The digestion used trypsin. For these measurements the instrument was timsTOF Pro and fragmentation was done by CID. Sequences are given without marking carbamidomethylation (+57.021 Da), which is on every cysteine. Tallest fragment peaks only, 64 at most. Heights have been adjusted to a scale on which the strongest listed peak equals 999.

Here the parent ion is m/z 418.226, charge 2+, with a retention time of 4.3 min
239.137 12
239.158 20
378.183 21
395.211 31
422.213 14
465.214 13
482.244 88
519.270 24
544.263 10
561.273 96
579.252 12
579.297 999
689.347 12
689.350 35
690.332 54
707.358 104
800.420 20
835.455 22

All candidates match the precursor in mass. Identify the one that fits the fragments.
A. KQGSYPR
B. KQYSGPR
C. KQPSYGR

Answer: C (KQPSYGR). Looking at matched b and y ions, we get 2 for A, 2 for B and 4 for C.

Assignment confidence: 99%
Annotated peaks:
378.183,y3-NH3
395.211,y3
465.214,y4-NH3
482.244,y4
561.273,y5-H2O
579.297,y5
689.347,y6-H2O
690.332,y6-NH3
707.358,y6